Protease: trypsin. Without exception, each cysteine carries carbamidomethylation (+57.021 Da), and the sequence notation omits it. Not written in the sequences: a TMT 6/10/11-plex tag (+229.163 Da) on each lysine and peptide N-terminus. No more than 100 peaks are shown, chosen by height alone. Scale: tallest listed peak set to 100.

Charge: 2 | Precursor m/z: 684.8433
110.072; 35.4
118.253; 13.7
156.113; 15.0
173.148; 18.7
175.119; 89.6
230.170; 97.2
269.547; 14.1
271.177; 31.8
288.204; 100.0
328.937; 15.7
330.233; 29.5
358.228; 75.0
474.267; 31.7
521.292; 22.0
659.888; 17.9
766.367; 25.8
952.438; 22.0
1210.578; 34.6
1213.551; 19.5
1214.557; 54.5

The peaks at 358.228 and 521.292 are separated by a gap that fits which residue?
Here the gap is 163.064, a match for tyrosine (Y) with its residue mass of 163.063.

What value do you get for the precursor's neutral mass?
Multiplying (m/z − 1.00728) by 2 gives a neutral mass of 1367.672 Da.

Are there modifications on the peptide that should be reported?
The answer is no.

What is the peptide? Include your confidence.
* QYMNEGELR - almost certain

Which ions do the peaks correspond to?
175.119 y1; 230.170 intact tag; 271.177 y2-NH3; 288.204 y2; 330.233 a1; 358.228 b1; 474.267 y4; 521.292 b2; 766.367 b4; 952.438 b6